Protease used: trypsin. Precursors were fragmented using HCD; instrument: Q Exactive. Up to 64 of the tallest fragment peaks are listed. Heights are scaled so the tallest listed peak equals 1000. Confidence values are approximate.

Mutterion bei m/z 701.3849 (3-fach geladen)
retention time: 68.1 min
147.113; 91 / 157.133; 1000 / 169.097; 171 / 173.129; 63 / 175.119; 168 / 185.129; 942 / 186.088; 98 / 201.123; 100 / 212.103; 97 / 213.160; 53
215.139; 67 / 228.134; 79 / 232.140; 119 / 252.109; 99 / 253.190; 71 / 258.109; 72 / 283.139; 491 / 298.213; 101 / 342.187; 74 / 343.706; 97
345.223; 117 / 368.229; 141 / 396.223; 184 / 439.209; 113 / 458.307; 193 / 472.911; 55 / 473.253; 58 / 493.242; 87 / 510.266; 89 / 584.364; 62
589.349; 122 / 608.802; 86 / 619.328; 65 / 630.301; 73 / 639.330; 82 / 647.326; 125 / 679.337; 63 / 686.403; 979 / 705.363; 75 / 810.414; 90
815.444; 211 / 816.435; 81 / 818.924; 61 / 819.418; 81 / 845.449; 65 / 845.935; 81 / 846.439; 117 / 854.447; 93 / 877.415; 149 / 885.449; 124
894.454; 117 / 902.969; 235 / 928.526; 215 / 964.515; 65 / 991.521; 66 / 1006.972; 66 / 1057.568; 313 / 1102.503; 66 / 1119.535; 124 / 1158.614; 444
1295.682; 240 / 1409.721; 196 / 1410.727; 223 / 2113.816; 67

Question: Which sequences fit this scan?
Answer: AIIPANINHTELEPMIIGR
Reliability: confident, 99%

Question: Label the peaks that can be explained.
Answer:
- a2, 157.13
- y6, 686.40
- b2, 185.13
- int. PAN, 283.14
- y10, 1158.61
- y9, 1057.57
- y11, 1295.68
- y16(2+), 902.97
- y12 isotope, 1410.73
- y8, 928.53
- y7, 815.44
- y12, 1409.72
- y4, 458.31
- int. IPAN, 396.22
- int. PA, 169.10
- y1, 175.12
- int. PANINH, 647.33
- y5, 589.35
- y2, 232.14
- y16-NH3(2+), 894.45
- y3, 345.22
- y15-NH3(2+) isotope, 846.44
- b3, 298.21
- int. NH, 252.11
- int. AN, 186.09
- y6(2+), 343.71
- y15(2+), 854.45
- y14-NH3(2+), 810.41
- int. PANIN, 510.27
- y11-H2O(2+), 639.33
- y14(2+) isotope, 819.42
- y15-NH3(2+), 845.94
- int. NI, 228.13
- y12(2+), 705.36
- int. PMI, 342.19
- y15-H2O(2+), 845.45
- b18(2+), 964.52
- y14(2+), 818.92

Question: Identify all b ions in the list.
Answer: b2, b3 and b18.

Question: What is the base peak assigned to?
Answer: The annotation at m/z 157.133 is a2, which stands for the first 2 residues (AI), charge 1+, minus CO.

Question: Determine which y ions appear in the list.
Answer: y1, y2, y3, y4, y5, y6, y7, y8, y9, y10, y11, y12, y14, y15 and y16.

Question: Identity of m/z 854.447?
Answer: The peak at m/z 854.447 is the ion y15(2+), which here means the last 15 residues (ANINHTELEPMIIGR), charge 2+.